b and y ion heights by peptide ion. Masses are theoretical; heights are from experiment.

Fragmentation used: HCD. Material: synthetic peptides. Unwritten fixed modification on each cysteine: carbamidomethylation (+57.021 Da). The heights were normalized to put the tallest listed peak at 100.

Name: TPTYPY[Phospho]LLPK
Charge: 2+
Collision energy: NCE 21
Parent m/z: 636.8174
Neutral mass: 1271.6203
m/z (Th)	intensity	Ion
147.113	12.0	y1+
199.108	14.0	b2+
244.166	63.0	y2+
300.155	13.0	b3+
357.250	33.0	y3+
405.712	22.0	y6++
463.219	36.0	b4+
470.334	4.0	y4+
537.767	24.0	y8++
586.294	44.0	y9++
810.416	100.0	y6+
973.479	26.0	y7+
1029.469	44.0	b8+
1074.527	19.0	y8+

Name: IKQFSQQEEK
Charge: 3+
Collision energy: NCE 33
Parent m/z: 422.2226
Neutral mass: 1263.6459
m/z (Th)	intensity	Ion
147.113	100.0	y1+
242.186	26.0	b2+
276.155	55.0	y2+
302.676	3.0	b5++
366.706	5.0	b6++
370.245	37.0	b3+
405.198	29.0	y3+
517.313	12.0	b4+
533.257	52.0	y4+
559.777	11.0	b9++
576.288	34.0	y9++
604.345	10.0	b5+
661.315	19.0	y5+
748.347	47.0	y6+
895.416	48.0	y7+
1023.474	13.0	y8+

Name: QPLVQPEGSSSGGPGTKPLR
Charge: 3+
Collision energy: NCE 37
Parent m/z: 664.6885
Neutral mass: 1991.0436
m/z (Th)	intensity	Ion
175.119	27.0	y1+
226.119	7.0	b2+
288.203	3.0	y2+
336.214	4.0	y6++
339.203	10.0	b3+
384.740	49.0	y7++
385.256	85.0	y3+
413.251	27.0	y8++
438.271	10.0	b4+
441.761	21.0	y9++
485.277	18.0	y10++
513.351	29.0	y4+
528.793	15.0	y11++
566.330	8.0	b5+
572.309	9.0	y12++
600.820	32.0	y13++
614.398	17.0	y5+
665.341	19.0	y14++
671.420	30.0	y6+
713.868	100.0	y15++
768.473	63.0	y7+
777.897	3.0	y16++
825.494	30.0	y8+
882.516	53.0	y9+
936.479	1.0	b9+
969.548	41.0	y10+
1056.580	29.0	y11+
1143.612	10.0	y12+
1200.633	36.0	y13+
1329.676	15.0	y14+
1426.729	10.0	y15+

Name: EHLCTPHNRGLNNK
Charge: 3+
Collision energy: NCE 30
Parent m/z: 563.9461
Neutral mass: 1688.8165
m/z (Th)	intensity	Ion
147.113	11.0	y1+
261.156	5.0	y2+
267.109	55.0	b2+
375.199	3.0	y3+
380.193	19.0	b3+
408.228	3.0	y7++
476.757	7.0	y8++
525.284	41.0	y9++
545.304	2.0	y5+
575.807	20.0	y10++
601.778	9.0	b10++
655.823	64.0	y11++
658.320	4.0	b11++
712.365	100.0	y12++
715.341	7.0	b12++
772.363	11.0	b13++
815.448	6.0	y7+
1049.560	9.0	y9+
1150.608	3.0	y10+

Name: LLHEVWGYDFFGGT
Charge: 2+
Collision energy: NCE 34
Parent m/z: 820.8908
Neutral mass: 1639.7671
m/z (Th)	intensity	Ion
120.066	29.4	y1+
177.087	22.1	y2+
227.175	8.8	b2+
234.108	4.4	y3+
364.234	67.6	b3+
381.177	16.2	y4+
493.277	97.1	b4+
499.758	4.4	b8++
557.272	16.2	b9++
592.345	100.0	b5+
778.425	39.7	b6+
835.446	42.7	b7+
998.509	17.7	b8+
1113.536	67.6	b9+
1260.605	30.9	b10+
1407.673	4.4	b11+
1464.695	2.9	b12+

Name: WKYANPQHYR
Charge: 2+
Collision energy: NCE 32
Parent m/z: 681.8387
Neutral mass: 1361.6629
m/z (Th)	intensity	Ion
175.119	12.0	y1+
315.182	12.0	b2+
338.182	8.0	y2+
475.241	9.0	y3+
478.245	13.0	b3+
588.799	27.0	y9++
700.353	52.0	y5+
814.395	31.0	y6+
885.433	41.0	y7+
1048.496	100.0	y8+

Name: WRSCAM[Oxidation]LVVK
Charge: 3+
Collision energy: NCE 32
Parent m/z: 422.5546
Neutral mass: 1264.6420
m/z (Th)	intensity	Ion
147.113	100.0	y1+
173.128	16.0	y3++
246.181	82.0	y2+
295.629	10.0	b4++
331.147	13.0	b5++
343.188	11.0	b2+
345.250	35.0	y3+
404.665	11.0	b6++
430.220	10.0	b3+
458.334	44.0	y4+
540.289	21.0	y9++
590.250	41.0	b4+
605.369	18.0	y5+
661.287	66.0	b5+
676.406	9.0	y6+
808.323	23.0	b6+
921.407	11.0	b7+

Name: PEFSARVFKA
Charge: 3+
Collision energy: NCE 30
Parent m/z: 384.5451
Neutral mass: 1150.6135
m/z (Th)	intensity	Ion
183.113	2.0	y3++
218.150	42.0	y2+
227.103	82.0	b2+
310.698	2.0	y5++
344.674	58.0	b6++
346.216	4.0	y6++
365.218	10.0	y3+
374.171	9.0	b3+
389.732	15.0	y7++
394.208	37.0	b7++
461.203	4.0	b4+
463.266	61.0	y8++
467.743	12.0	b8++
527.788	31.0	y9++
531.790	3.0	b9++
620.388	10.0	y5+
688.341	8.0	b6+
691.425	28.0	y6+
778.457	100.0	y7+
787.410	13.0	b7+
925.525	10.0	y8+
934.478	4.0	b8+

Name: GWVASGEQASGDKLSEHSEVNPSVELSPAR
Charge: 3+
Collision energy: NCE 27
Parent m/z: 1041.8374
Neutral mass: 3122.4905
m/z (Th)	intensity	Ion
175.119	7.8	y1+
244.108	100.0	b2+
343.176	58.8	b3+
343.209	5.9	y3+
414.214	21.6	b4+
501.246	11.8	b5+
535.285	7.8	y10++
543.325	11.8	y5+
672.367	11.8	y6+
687.310	11.8	b7+
761.386	19.6	y14++
815.368	9.8	b8+
858.468	5.9	y8+
869.424	9.8	y16++
870.403	35.3	b17++
886.405	13.7	b9+
913.919	15.7	b18++
955.521	92.1	y9+
978.440	39.2	b19++
990.013	19.6	y18++
1027.974	31.4	b20++
1047.527	7.8	y19++
1069.564	56.9	y10+
1076.037	19.6	y20++
1084.996	64.7	b21++
1119.553	37.3	y21++
1145.486	9.8	b12+
1155.072	41.2	y22++
1168.632	23.5	y11+
1177.038	7.8	b23++
1219.101	33.3	y23++
1226.572	5.9	b24++
1283.623	13.7	y24++
1291.094	9.8	b25++
1297.675	13.7	y12+
1312.133	54.9	y25++
1347.636	23.5	b26++
1355.649	96.1	y26++
1384.707	27.4	y13+
1391.168	90.2	y27++
1440.702	17.7	y28++
1521.766	5.9	y14+
1602.740	7.8	b16+